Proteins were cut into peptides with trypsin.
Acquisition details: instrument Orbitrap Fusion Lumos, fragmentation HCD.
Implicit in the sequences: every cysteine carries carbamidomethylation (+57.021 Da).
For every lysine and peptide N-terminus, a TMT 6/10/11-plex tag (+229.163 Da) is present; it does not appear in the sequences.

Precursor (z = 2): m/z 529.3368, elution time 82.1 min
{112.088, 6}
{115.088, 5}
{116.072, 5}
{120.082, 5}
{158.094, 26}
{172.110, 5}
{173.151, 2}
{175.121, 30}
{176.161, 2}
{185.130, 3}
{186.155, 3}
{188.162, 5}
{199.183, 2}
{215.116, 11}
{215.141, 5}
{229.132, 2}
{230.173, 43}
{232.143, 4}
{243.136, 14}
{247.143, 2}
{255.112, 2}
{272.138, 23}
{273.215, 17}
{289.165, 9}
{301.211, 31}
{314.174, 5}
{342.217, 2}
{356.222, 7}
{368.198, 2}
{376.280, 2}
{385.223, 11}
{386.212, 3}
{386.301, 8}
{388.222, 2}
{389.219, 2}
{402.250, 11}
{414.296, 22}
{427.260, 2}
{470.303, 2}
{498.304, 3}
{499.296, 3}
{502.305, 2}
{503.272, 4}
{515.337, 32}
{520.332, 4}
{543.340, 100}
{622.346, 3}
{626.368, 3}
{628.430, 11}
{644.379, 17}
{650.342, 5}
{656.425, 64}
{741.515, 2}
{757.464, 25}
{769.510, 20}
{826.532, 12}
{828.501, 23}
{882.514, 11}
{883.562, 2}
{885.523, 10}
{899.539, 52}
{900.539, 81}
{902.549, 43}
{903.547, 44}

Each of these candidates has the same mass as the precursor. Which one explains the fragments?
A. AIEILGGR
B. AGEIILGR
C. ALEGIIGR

Option: A; peptide: AIEILGGR. Matched fragment ions of the b and y series: 14 for A, 6 for B and 10 for C.

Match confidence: high
Matched peaks: imm R-NH3 (112.088), y(1)-NH3 (158.094), y(1) (175.121), y(2)-NH3 (215.116), IE-CO internal (215.141), intact tag (230.173), y(2) (232.143), IE internal (243.136), y(3)-NH3 (272.138), a(1) (273.215), y(3) (289.165), b(1) (301.211), IEI internal (356.222), y(4)-NH3 (385.223), a(2) (386.301), y(4) (402.250), b(2) (414.296), y(5)-NH3 (498.304), y(5) (515.337), precursor-H2O++ (520.332), b(3) (543.340), y(6)-H2O (626.368), a(4) (628.430), y(6) (644.379), b(4) (656.425), a(5) (741.515), y(7) (757.464), b(5) (769.510), b(6) (826.532), b(7) (883.562)